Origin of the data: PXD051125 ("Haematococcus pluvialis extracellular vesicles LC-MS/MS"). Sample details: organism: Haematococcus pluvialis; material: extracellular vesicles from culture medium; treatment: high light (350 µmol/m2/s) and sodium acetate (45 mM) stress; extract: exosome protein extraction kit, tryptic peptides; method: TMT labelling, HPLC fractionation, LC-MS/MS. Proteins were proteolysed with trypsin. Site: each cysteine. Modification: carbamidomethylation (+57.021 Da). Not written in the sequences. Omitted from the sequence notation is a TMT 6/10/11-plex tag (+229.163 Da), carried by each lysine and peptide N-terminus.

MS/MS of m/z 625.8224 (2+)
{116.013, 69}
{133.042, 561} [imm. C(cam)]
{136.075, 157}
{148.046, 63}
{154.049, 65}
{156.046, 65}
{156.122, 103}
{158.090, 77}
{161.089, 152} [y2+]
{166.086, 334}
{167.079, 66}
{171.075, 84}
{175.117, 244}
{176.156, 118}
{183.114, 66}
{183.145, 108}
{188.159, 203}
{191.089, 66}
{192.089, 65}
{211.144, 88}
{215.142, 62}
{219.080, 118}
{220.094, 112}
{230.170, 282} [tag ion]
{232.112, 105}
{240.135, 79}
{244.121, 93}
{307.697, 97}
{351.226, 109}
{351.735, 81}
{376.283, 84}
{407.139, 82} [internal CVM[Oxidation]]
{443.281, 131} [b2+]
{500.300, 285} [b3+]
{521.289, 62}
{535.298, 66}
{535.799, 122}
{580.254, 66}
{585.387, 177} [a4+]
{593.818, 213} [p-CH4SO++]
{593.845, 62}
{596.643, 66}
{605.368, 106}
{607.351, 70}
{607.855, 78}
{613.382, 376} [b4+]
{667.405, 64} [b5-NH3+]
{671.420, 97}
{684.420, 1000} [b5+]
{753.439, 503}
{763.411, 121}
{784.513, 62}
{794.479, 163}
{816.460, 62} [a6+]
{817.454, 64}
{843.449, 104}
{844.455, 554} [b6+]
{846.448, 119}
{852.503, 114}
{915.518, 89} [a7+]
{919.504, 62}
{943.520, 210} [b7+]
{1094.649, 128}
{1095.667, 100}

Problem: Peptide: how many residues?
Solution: It has 10 residues.

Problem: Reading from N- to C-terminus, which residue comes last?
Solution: A, that is, alanine.

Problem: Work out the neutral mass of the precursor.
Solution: The m/z less the proton mass (1.00728), all multiplied by 2, is 1249.630 Da.

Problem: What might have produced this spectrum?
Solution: VNGLACVM[Oxidation]AA (99%)

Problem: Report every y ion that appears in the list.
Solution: y2.